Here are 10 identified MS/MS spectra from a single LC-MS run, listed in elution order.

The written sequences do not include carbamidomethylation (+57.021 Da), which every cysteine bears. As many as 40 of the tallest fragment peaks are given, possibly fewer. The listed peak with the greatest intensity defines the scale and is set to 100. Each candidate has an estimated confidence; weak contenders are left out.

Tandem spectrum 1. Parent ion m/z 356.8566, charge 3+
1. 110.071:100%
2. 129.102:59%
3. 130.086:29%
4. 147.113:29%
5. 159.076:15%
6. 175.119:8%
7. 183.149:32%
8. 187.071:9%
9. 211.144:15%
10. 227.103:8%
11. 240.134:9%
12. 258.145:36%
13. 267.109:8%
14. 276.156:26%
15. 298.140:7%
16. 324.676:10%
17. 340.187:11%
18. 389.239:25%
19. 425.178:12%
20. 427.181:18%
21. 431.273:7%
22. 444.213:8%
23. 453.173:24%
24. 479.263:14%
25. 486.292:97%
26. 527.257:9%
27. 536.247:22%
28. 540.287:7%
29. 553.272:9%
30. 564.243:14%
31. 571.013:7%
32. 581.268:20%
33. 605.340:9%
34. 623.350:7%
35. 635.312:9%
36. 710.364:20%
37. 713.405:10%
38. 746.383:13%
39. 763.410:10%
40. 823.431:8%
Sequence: KDAEHPIEK picked at isotope +2
Reliability: 99%
Other contenders: none in contention
Calculated monoisotopic mass: 1065.5455 Da; Observed mass: 1067.548 Da (M+2 peak)
Assigned peaks:
110.071  immonium H
486.292  y4
129.102  y1-H2O
258.145  y2-H2O
183.149  internal PI-CO
147.113  y1
130.086  y1-NH3
276.156  y2
389.239  y3
453.173  internal DAEH
581.268  b5
427.181  b4-NH3
159.076  internal DA-CO
211.144  internal PI
564.243  b5-NH3
340.187  internal PIE
553.272  a5
605.340  y5-H2O
187.071  internal DA
444.213  b4
823.431  y7
267.109  internal EH
227.103  b2-NH3
298.140  b3-NH3
623.350  y5

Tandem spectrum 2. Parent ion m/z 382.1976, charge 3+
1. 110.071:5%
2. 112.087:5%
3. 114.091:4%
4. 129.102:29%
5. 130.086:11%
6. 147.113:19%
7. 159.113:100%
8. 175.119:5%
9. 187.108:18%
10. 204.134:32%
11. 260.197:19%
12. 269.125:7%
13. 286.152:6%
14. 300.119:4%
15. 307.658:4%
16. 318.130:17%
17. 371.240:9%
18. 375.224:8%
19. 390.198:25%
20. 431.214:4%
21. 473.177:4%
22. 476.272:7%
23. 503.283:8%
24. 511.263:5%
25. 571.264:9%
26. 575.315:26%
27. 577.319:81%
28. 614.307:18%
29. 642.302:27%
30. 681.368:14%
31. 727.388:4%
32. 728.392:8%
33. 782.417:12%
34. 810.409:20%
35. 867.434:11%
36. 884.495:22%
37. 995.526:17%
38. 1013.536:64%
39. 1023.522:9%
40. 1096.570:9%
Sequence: MERPGALGEGK
Reliability: 99%
Other contenders: none in contention
Calculated monoisotopic mass: 1143.5706 Da; Observed mass: 1143.571 Da
Assigned peaks:
1013.536  y10
204.134  y2
129.102  y1-H2O
642.302  b6
390.198  y4
884.495  y9
147.113  y1
614.307  a6
187.108  y2-NH3
995.526  y10-H2O
130.086  y1-NH3
571.264  b5
728.392  y8
503.283  y5
112.087  immonium R-NH3
307.658  y7-NH3++

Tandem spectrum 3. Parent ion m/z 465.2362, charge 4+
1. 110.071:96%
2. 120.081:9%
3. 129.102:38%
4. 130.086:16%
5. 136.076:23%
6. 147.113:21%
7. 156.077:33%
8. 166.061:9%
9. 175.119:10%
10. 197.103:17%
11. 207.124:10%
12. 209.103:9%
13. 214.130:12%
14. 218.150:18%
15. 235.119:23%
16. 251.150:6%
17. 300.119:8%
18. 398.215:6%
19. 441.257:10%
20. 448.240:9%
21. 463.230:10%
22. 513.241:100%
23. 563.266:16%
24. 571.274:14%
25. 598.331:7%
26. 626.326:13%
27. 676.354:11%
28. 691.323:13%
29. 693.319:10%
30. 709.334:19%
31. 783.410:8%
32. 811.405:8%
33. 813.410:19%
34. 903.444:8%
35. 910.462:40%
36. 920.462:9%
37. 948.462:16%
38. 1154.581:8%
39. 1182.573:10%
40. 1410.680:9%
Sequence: GRPSDLNAHPHLDTEAK
Reliability: 99%
Other contenders: none in contention
Calculated monoisotopic mass: 1856.9129 Da; Observed mass: 1856.916 Da
Assigned peaks:
513.241  b5
110.071  immonium H
910.462  y8
129.102  y1-H2O
235.119  internal HP
147.113  y1
813.410  y7
218.150  y2
197.103  b2-NH3
563.266  y5
130.086  y1-NH3
948.462  b9
571.274  b16+++
626.326  b6
214.130  b2
676.354  y6
207.124  internal HP-CO
463.230  internal PHLD
693.319  internal PHLDTE
1182.573  b11
448.240  y4
209.103  internal AH
1410.680  b13
783.410  a8
300.119  internal PSD
811.405  b8
1154.581  a11
598.331  a6
251.150  internal HL
398.215  b4

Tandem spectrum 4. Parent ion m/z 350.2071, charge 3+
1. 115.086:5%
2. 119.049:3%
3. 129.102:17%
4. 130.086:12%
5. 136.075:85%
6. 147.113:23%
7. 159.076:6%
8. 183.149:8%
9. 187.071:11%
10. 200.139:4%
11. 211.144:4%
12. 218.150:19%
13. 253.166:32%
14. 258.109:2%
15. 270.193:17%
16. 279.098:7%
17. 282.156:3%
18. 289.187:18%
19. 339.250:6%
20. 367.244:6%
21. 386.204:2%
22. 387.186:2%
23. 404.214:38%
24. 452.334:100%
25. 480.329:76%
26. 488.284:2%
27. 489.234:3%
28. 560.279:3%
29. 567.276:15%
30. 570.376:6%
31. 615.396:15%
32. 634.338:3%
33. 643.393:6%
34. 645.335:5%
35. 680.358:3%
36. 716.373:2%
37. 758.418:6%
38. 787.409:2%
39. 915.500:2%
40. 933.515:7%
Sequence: LRPLYDAAK picked at isotope +2
Reliability: 99%
Other contenders: none in contention
Calculated monoisotopic mass: 1045.5920 Da; Observed mass: 1047.599 Da (M+2 peak)
Assigned peaks:
452.334  a4
136.075  immonium Y
480.329  b4
404.214  y4
253.166  b2-NH3
147.113  y1
218.150  y2
289.187  y3
129.102  y1-H2O
270.193  b2
615.396  a5
567.276  y5
130.086  y1-NH3
187.071  internal DA
183.149  internal PL-CO
933.515  y8
279.098  internal YD
339.250  a3
367.244  b3
159.076  internal DA-CO
643.393  b5
758.418  b6
200.139  y2-H2O
211.144  internal PL
489.234  internal PLYD
680.358  y6
258.109  internal DAA
915.500  y8-H2O
386.204  y4-H2O
387.186  y4-NH3

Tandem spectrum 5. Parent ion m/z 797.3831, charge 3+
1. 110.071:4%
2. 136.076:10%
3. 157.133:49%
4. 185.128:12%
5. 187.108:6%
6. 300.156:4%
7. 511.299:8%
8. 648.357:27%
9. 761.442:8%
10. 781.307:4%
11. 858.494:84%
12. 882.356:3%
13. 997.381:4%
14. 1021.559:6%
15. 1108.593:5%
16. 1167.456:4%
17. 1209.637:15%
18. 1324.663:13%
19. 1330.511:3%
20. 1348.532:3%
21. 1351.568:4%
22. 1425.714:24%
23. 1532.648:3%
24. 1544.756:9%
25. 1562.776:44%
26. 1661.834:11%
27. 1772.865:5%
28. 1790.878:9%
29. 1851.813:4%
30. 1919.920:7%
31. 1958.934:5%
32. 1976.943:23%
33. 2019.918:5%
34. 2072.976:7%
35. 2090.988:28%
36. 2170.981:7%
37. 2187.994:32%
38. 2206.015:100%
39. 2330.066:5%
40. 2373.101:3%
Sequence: AIDNGEEVHTDTSYPIHRPAPA
Reliability: 99%
Other contenders: none in contention
Calculated monoisotopic mass: 2389.1299 Da; Observed mass: 2389.127 Da
Assigned peaks:
2206.015  y20
858.494  y8
157.133  a2
1562.776  y14
2187.994  y20-H2O
2090.988  y19
648.357  y6
1425.714  y13
1976.943  y18
1209.637  y11
1324.663  y12
185.128  b2
1661.834  y15
136.076  immonium Y
1790.878  y16
1544.756  y14-H2O
511.299  y5
761.442  y7
2072.976  y19-H2O
1919.920  y17
1021.559  y9
187.108  y2
1958.934  y18-H2O
1772.865  y16-H2O
1108.593  y10
300.156  b3
110.071  immonium H
1351.568  b13-H2O
1532.648  b14

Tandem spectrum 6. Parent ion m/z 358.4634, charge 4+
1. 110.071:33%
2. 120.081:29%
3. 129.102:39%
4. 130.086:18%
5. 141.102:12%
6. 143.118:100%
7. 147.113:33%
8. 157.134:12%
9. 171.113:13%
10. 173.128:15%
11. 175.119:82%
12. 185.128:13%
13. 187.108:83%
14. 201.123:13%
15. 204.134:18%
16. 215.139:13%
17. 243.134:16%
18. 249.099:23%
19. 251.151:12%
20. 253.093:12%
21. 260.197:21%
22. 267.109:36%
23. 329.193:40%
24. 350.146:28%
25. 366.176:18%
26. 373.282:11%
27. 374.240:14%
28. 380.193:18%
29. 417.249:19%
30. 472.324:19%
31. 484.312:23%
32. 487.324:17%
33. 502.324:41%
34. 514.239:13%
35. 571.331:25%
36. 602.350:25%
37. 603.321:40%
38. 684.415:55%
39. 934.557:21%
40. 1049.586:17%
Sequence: IGIPDHILNKPGR picked at isotope +1
Reliability: 99%
Other contenders: none in contention
Calculated monoisotopic mass: 1428.8201 Da; Observed mass: 1429.824 Da (M+1 peak)
Assigned peaks:
143.118  a2
175.119  y1
684.415  y6
329.193  y3
110.071  immonium H
350.146  internal PDH
571.331  y5
934.557  y8
366.176  internal DHI
1049.586  y9
171.113  b2

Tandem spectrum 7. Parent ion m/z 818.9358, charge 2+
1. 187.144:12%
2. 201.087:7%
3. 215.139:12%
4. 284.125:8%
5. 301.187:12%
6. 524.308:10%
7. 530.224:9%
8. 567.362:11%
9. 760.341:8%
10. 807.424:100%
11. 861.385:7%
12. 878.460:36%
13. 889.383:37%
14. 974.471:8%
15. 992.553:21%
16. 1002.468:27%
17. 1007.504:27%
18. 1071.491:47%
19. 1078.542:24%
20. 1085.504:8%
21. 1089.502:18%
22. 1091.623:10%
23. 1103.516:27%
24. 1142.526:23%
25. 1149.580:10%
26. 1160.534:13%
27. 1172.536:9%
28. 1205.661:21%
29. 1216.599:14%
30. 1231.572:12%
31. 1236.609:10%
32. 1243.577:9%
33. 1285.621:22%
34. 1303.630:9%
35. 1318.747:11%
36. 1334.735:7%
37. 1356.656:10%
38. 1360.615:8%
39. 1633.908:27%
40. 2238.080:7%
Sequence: RPISIPGGVDVNIEGN
Reliability: 90%
Other contenders: none in contention
Calculated monoisotopic mass: 1635.8580 Da; Observed mass: 1635.857 Da
Assigned peaks:
992.553  b10
1205.661  b12
1318.747  b13
567.362  b5
1091.623  b11
760.341  y7

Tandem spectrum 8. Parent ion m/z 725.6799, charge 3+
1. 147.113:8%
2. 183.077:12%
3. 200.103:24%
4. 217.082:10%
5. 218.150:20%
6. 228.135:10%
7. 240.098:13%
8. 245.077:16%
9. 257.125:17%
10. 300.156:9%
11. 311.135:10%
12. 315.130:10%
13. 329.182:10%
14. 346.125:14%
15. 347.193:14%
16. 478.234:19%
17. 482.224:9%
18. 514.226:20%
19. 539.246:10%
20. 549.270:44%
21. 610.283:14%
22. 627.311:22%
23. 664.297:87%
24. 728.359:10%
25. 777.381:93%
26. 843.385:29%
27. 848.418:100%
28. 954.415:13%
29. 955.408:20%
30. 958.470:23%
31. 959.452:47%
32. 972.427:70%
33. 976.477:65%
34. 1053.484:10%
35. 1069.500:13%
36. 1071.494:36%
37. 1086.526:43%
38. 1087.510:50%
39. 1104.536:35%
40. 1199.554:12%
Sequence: AQGQELTDEVQQAIDAMEAK
Reliability: 99%
Other contenders: none in contention
Calculated monoisotopic mass: 2174.0161 Da; Observed mass: 2174.018 Da
Assigned peaks:
848.418  y8
777.381  y7
664.297  y6
972.427  b9
976.477  y9
1087.510  y10-NH3
959.452  y9-NH3
549.270  y5
1086.526  y10-H2O
1071.494  b10
1104.536  y10
843.385  b8
200.103  b2
958.470  y9-H2O
627.311  b6
955.408  b9-NH3
218.150  y2
514.226  b5
478.234  y4
257.125  b3
245.077  internal DE
610.283  b6-NH3
347.193  y3
346.125  internal TDE
240.098  b3-NH3
954.415  b9-H2O
1199.554  b11
183.077  b2-NH3
728.359  b7
329.182  y3-H2O
228.135  internal VQ
217.082  internal TD
1053.484  b10-H2O
315.130  internal GQE
300.156  internal AID
147.113  y1

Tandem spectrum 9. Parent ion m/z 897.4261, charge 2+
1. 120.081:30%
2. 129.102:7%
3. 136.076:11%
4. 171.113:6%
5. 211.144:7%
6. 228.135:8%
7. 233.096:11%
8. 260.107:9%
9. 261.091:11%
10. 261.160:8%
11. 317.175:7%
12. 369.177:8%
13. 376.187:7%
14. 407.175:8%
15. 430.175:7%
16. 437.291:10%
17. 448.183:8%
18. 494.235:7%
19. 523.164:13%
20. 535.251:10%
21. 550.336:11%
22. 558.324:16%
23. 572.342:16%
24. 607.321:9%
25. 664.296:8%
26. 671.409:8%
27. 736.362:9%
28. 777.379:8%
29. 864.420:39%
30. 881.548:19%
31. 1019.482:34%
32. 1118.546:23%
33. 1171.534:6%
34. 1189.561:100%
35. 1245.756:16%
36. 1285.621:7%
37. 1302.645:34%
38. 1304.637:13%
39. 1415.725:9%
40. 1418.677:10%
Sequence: EMINWVNQLEAEMGK picked at isotope +2
Reliability: 99%
Other contenders: none in contention
Calculated monoisotopic mass: 1790.8331 Da; Observed mass: 1792.838 Da (M+2 peak)
Assigned peaks:
1019.482  y9
1118.546  y10
1304.637  y11
261.091  b2
233.096  a2
535.251  y5
1418.677  y12
664.296  y6
777.379  y7
129.102  y1-H2O

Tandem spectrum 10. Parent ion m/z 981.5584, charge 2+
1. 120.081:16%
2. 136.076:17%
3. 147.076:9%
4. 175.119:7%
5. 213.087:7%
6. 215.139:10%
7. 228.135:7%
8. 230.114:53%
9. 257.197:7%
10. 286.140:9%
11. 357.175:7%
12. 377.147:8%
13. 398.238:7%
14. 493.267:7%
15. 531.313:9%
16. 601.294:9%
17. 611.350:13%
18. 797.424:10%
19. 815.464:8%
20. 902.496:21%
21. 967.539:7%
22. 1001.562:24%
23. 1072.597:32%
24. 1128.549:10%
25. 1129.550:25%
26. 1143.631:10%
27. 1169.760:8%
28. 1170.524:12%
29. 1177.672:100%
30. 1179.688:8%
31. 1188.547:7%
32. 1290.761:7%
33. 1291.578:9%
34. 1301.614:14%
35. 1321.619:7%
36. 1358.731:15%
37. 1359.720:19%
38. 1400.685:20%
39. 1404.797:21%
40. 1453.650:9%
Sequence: TLTELNLPLGLWPLPER
Reliability: 99%
Other contenders: none in contention
Calculated monoisotopic mass: 1961.0986 Da; Observed mass: 1961.102 Da
Assigned peaks:
1177.672  y10
1404.797  y12
611.350  y5
215.139  b2
797.424  y6
357.175  internal ELN
1290.761  y11
967.539  y8
175.119  y1

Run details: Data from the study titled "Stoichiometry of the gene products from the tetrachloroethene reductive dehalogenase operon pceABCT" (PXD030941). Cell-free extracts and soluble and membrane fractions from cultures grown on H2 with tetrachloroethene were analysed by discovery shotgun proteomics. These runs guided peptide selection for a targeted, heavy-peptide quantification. Proteins were proteolysed with trypsin. The spectra were recorded on Orbitrap Exploris 480.